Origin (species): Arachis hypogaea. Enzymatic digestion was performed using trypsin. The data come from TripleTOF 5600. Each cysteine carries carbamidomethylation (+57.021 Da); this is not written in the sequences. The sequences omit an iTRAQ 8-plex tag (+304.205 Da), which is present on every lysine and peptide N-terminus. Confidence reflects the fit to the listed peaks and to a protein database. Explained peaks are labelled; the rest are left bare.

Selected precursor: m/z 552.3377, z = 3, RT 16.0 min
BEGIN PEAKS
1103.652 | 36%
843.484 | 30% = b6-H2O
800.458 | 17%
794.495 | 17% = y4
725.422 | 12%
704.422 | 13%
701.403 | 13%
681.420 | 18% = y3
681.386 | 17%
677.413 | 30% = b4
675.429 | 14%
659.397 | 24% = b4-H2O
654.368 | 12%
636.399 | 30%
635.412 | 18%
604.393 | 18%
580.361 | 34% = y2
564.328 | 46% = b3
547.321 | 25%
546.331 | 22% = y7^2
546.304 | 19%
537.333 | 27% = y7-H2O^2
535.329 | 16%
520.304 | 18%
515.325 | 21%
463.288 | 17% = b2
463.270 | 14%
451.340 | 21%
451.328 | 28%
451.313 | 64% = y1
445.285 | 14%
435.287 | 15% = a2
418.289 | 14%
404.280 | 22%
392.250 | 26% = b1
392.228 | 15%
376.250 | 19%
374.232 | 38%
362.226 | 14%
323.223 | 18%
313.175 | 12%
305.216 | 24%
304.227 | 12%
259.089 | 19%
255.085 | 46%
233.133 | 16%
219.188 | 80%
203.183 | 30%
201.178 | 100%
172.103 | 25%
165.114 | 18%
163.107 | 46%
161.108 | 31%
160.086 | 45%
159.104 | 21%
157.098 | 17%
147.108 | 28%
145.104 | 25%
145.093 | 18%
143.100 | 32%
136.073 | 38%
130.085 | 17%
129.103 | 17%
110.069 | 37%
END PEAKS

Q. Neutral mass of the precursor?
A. M = (m/z − 1.00728) × 3 = 1653.991 Da.

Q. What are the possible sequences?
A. SATLPSITEK, 99%

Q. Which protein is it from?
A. Pyruvate kinase (DS421_19g676130, A0A6B9VHT6), residues 269 to 278 (other genes whose proteins hold it: 2).

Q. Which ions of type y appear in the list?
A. y1, y2, y3, y4 and y7.

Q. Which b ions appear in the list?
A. b1, b2, b3 and b4.